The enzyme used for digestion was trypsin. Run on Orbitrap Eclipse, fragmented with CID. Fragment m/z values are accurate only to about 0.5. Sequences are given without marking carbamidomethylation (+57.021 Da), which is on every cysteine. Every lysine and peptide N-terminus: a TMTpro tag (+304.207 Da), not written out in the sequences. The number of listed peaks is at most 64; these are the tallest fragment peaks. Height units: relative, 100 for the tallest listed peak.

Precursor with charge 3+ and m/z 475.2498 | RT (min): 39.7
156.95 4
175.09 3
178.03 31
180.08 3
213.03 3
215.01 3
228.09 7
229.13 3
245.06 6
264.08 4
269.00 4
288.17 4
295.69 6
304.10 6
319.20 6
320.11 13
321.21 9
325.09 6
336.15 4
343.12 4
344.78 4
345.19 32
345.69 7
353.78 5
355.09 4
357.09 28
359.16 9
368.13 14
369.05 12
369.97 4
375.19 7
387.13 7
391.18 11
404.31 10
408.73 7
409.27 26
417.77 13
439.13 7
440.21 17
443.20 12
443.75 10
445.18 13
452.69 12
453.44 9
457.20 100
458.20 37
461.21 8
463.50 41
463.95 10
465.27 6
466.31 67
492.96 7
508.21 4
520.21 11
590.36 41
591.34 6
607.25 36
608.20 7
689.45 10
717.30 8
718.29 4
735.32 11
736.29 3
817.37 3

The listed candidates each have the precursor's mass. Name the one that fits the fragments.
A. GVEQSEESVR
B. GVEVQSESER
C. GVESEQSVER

Answer: B
Count the b and y ions that match: 6 for A, 12 for B and 5 for C.

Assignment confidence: 99%
Annotated peaks: b3 = 590.36, y5 = 607.25, y6 2+ = 368.13, y7 2+ = 417.77, b2-H2O = 443.20, b6 2+ = 452.69, y4 = 520.21, y6 = 735.32, y3 = 391.18, b4 = 689.45, b6-H2O 2+ = 443.75, y6-H2O 2+ = 359.16, b2 = 461.21, y6-H2O = 717.30, y5 13C = 608.20, b3 13C = 591.34, y6 13C = 736.29, y1 = 175.09